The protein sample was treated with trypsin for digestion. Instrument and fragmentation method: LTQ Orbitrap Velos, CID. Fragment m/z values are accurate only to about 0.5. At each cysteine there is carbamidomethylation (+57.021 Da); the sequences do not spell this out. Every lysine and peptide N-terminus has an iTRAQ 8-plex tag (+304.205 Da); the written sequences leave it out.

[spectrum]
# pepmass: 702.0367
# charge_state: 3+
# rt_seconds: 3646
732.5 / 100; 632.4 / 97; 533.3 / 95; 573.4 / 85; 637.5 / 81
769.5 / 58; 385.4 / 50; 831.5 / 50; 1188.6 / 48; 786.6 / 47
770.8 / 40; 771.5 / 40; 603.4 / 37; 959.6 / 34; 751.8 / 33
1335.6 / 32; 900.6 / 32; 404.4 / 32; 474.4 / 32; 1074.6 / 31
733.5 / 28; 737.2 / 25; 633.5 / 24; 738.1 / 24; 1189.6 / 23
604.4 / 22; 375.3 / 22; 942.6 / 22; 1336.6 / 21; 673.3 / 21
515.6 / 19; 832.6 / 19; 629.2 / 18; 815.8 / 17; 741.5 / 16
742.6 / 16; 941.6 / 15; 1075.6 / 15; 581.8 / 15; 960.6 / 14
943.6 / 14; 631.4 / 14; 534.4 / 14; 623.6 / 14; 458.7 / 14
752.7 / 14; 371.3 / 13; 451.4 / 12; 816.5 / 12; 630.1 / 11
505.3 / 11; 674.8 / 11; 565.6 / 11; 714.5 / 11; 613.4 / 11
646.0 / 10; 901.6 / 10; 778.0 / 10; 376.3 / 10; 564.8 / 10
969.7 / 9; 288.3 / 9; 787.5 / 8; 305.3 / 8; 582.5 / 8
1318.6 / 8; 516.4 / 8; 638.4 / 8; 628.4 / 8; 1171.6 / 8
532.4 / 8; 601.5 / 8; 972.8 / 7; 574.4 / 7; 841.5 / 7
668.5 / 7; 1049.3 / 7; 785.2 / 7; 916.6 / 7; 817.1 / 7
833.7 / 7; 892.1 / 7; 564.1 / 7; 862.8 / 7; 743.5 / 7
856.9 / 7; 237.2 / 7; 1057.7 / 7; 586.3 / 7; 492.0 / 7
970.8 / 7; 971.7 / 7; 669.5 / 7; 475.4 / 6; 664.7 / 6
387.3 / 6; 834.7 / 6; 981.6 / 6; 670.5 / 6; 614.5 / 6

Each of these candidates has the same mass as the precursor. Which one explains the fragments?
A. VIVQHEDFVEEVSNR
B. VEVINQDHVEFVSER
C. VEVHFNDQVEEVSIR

Candidate C: VEVHFNDQVEEVSIR. The matched b and y ions number 7 for A, 9 for B and 26 for C.

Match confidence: near certain, 99%
Annotated peaks:
288.3  y2
375.3  y3
385.4  b4^2
404.4  b1
458.7  b5^2
474.4  y4
475.4  y4 isotope
505.3  a2
533.3  b2
534.4  b2 isotope
573.4  b7^2
603.4  y5
628.4  b8-H2O^2
632.4  b3
633.5  b3 isotope
637.5  b8^2
668.5  y11^2
732.5  y6
733.5  y6 isotope
737.2  y12^2
751.8  b10^2
769.5  b4
786.6  y13^2
831.5  y7
832.6  y7 isotope
916.6  b5
941.6  y8-H2O
959.6  y8
960.6  y8 isotope
1074.6  y9
1075.6  y9 isotope
1171.6  y10-NH3
1188.6  y10
1189.6  y10 isotope
1335.6  y11
1336.6  y11 isotope